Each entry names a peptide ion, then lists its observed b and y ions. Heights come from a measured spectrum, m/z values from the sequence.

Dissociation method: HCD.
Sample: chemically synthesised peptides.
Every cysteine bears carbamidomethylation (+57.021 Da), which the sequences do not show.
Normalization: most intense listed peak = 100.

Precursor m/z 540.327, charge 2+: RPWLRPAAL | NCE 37
132.102 17.0 "y1"
203.139 13.0 "y2"
254.161 13.0 "b2"
274.176 2.0 "y3"
355.216 23.0 "b5 2+"
371.229 16.0 "y4"
403.743 3.0 "b6 2+"
439.261 10.0 "b7 2+"
440.240 11.0 "b3"
462.277 10.0 "y8 2+"
474.780 14.0 "b8 2+"
527.330 9.0 "y5"
553.325 26.0 "b4"
640.414 23.0 "y6"
709.426 2.0 "b5"
826.493 34.0 "y7"
923.546 100.0 "y8"

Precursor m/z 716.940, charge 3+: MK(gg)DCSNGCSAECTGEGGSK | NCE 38
147.113 12.0 "y1"
234.145 25.0 "y2"
291.166 27.0 "y3"
348.188 100.0 "y4"
374.186 19.0 "b2"
454.173 23.0 "b7 2+"
477.230 29.0 "y5"
489.213 19.0 "b3"
534.252 94.0 "y6"
635.299 81.0 "y7"
649.243 16.0 "b4"
736.275 15.0 "b5"
795.330 90.0 "y8"
850.318 12.0 "b6"
907.340 36.0 "b7"
924.373 82.0 "y9"
995.410 43.0 "y10"
1082.442 64.0 "y11"

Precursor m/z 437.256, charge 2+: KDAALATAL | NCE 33
132.102 100.0 "y1"
203.139 56.0 "y2"
244.129 15.0 "b2"
285.666 2.0 "b6 2+"
304.187 3.0 "y3"
315.166 19.0 "b3"
336.190 2.0 "b7 2+"
386.203 25.0 "b4"
499.287 61.0 "b5"
570.325 47.0 "b6"
671.372 34.0 "b7"
742.409 15.0 "b8"
745.409 9.0 "y8"

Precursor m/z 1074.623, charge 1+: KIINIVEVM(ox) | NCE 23
394.164 1.0 "y3"
469.313 2.0 "b4"
493.233 2.0 "y4"
582.397 22.0 "b5"
606.317 1.0 "y5"
681.466 41.0 "b6"
720.360 5.0 "y6"
810.508 41.0 "b7"
833.444 4.0 "y7"
909.577 100.0 "b8"
946.528 2.0 "y8"

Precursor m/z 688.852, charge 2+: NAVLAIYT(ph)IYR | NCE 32
175.119 14.0 "y1"
186.087 69.0 "b2"
285.156 100.0 "b3"
338.182 15.0 "y2"
398.240 14.0 "b4"
451.266 14.0 "y3"
469.277 14.0 "b5"
908.428 19.0 "y6"
979.465 32.0 "y7"
1092.549 34.0 "y8"
1191.617 8.0 "y9"

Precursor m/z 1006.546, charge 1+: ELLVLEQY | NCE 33
182.081 8.0 "y1"
243.134 78.0 "b2"
310.140 19.0 "y2"
356.218 100.0 "b3"
439.182 4.0 "y3"
455.286 52.0 "b4"
552.266 3.0 "y4"
568.370 11.0 "b5"
651.335 2.0 "y5"
697.413 6.0 "b6"

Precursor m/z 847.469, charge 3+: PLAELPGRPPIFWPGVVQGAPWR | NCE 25
211.144 20.0 "b2"
282.181 12.9 "b3"
411.224 24.3 "b4"
458.251 2.9 "y3"
524.308 37.1 "b5"
533.793 28.6 "y10 2+"
571.340 1.4 "b11 2+"
586.310 4.3 "y5"
626.833 7.1 "y11 2+"
644.874 11.4 "b12 2+"
714.368 5.7 "y6"
737.914 17.1 "b13 2+"
786.440 2.9 "b14 2+"
813.437 7.1 "y7"
814.951 2.9 "b15 2+"
834.483 4.3 "b8"
853.962 4.3 "y15 2+"
864.485 4.3 "b16 2+"
914.019 2.9 "b17 2+"
960.523 4.3 "y17 2+"
969.526 4.3 "y9"
978.049 1.4 "b18 2+"
1009.050 100.0 "y18 2+"
1042.078 1.4 "b20 2+"
1065.592 18.6 "y19 2+"
1066.579 37.1 "y10"
1130.113 15.7 "y20 2+"
1165.631 42.8 "y21 2+"
1222.173 4.3 "y22 2+"
1252.659 2.9 "y11"
1288.741 5.7 "b12"
1474.821 8.6 "b13"

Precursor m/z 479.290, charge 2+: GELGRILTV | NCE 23
118.086 33.0 "y1"
187.071 64.0 "b2"
219.134 100.0 "y2"
300.155 12.0 "b3"
313.685 2.0 "b6 2+"
332.218 5.0 "y3"
370.227 10.0 "b7 2+"
386.258 46.0 "y7 2+"
420.751 36.0 "b8 2+"
450.779 2.0 "y8 2+"
513.278 7.0 "b5"
601.403 3.0 "y5"
626.362 15.0 "b6"
658.425 57.0 "y6"
739.446 78.0 "b7"
771.509 64.0 "y7"
840.494 34.0 "b8"

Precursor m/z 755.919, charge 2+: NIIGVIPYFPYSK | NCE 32
147.113 1.0 "y1"
228.134 92.0 "b2"
234.145 12.0 "y2"
341.218 23.0 "b3"
397.208 4.0 "y3"
398.240 25.0 "b4"
451.226 5.0 "y7 2+"
494.261 100.0 "y4"
497.308 18.0 "b5"
507.768 1.0 "y8 2+"
610.392 2.0 "b6"
641.329 23.0 "y5"
804.393 4.0 "y6"
901.445 81.0 "y7"
1014.529 20.0 "y8"
1113.598 3.0 "y9"
1170.619 22.0 "y10"
1283.703 13.0 "y11"

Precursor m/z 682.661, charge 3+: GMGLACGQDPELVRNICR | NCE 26
189.069 6.0 "b2"
246.091 19.0 "b3"
359.175 8.0 "b4"
430.212 7.0 "b5"
465.769 2.0 "y7 2+"
578.816 57.0 "y9 2+"
590.242 3.0 "b6"
636.330 8.0 "y10 2+"
700.359 6.0 "y11 2+"
728.870 54.0 "y12 2+"
808.885 81.0 "y13 2+"
844.404 100.0 "y14 2+"
890.349 2.0 "b9"
900.946 5.0 "y15 2+"
929.457 25.0 "y16 2+"